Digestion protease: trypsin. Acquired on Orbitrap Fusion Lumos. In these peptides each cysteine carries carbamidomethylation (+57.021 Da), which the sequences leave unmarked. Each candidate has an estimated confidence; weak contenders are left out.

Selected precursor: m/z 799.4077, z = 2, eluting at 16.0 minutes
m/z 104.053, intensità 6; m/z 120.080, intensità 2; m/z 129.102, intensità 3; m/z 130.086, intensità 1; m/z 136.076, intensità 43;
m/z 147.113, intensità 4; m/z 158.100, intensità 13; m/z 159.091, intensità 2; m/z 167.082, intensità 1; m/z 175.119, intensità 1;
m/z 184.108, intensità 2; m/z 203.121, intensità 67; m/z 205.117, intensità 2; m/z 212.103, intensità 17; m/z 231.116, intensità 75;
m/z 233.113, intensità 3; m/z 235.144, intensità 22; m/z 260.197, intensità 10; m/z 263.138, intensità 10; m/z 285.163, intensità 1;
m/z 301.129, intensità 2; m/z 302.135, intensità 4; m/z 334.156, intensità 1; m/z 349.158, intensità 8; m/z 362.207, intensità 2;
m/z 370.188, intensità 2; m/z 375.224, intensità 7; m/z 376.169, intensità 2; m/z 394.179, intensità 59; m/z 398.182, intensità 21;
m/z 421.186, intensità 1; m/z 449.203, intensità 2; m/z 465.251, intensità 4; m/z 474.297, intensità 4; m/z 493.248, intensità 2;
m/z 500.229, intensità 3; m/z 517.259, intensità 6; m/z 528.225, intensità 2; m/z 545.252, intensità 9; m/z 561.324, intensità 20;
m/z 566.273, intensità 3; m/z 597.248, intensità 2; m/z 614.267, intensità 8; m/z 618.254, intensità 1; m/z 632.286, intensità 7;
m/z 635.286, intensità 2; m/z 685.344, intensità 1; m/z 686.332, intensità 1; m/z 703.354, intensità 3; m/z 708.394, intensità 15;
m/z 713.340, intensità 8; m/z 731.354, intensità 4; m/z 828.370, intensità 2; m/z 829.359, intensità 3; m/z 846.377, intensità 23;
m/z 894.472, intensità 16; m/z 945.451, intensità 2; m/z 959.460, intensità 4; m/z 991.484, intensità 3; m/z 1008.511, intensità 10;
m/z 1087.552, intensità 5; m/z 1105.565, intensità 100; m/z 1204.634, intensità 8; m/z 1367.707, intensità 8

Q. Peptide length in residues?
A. It has 13 residues.

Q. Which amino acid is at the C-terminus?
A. Lysine, K.

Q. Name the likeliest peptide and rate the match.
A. MVYVPNWFSVDLK, probability 99%

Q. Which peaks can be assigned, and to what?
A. 147.113 (y1), 260.197 (y2), 375.224 (y3), 474.297 (y4), 561.324 (y5), 708.394 (y6), 894.472 (y7), 1008.511 (y8), 1105.565 (y9), 1204.634 (y10), 1367.707 (y11), 231.116 (b2), 394.179 (b3), 493.248 (b4), 129.102 (y1-18), 130.086 (y1-17), 991.484 (y8-17), 1087.552 (y9-18), 376.169 (b3-18), 686.332 (b6-18), 203.121 (a2), 465.251 (a4), 184.108 (PN-28 internal), 212.103 (PN internal), 235.144 (VY-28 internal), 263.138 (VY internal), 301.129 (NW internal), 302.135 (SVD internal), 334.156 (WF internal), 362.207 (VYV internal), 398.182 (PNW internal), 421.186 (WFS internal), 449.203 (FSVD internal), 545.252 (PNWF internal), 632.286 (PNWFS internal), 731.354 (PNWFSV internal), 104.053 (immonium M), 120.080 (immonium F), 136.076 (immonium Y), 159.091 (immonium W)

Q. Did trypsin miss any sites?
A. No site was missed.